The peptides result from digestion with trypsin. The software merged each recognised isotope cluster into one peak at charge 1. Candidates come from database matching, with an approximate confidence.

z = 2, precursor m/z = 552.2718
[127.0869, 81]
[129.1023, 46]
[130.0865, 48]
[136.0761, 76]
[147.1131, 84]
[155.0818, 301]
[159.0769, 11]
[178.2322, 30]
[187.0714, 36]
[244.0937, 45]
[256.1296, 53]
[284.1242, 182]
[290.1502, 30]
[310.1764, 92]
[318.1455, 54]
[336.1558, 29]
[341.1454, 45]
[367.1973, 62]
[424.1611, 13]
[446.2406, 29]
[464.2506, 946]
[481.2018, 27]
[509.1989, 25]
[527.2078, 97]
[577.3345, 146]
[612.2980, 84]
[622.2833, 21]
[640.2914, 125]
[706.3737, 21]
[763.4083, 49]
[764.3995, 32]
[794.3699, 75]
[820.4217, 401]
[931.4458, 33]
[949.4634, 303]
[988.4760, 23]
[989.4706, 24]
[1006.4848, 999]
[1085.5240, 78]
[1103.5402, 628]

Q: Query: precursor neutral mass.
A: It is 1102.529 Da, since (m/z − 1.00728) × 2 gives that value.

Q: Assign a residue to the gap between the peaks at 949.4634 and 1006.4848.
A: The residue mass of glycine (G) is 57.0215, which matches the gap of 57.0214.

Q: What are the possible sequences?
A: PGEGGELPGYK
Match confidence: high, 99%

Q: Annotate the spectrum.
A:
y1: 147.1131
y2: 310.1764
y3: 367.1973
y4: 464.2506
y5: 577.3345
y6: 706.3737
y8: 820.4217
y9: 949.4634
y10: 1006.4848
b2: 155.0818
b3: 284.1242
b4: 341.1454
b6: 527.2078
b7: 640.2914
b9: 794.3699
y1-H2O: 129.1023
y1-NH3: 130.0865
y4-H2O: 446.2406
y9-H2O: 931.4458
y10-H2O: 988.4760
b6-H2O: 509.1989
b7-H2O: 622.2833
a2: 127.0869
a3: 256.1296
a7: 612.2980
prec: 1103.5402
internal-GE-CO: 159.0769
internal-GE: 187.0714
internal-GEG: 244.0937
internal-PGY: 318.1455
imm Y: 136.0761
y10-H2O isotope: 989.4706

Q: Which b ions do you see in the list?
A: b2, b3, b4, b6, b7 and b9.

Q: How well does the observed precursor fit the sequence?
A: Error in ppm: -0.4 (calculated m/z 552.2720).

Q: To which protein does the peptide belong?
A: glutamate synthase (NADH) (LOC118262156, A0A9R0EEA1, Spodoptera frugiperda), residues 971 to 981; it is shared, with other genes numbering 2.

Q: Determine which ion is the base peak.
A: It is y10 at m/z 1006.4848: the last 10 residues (GEGGELPGYK), charge 1+.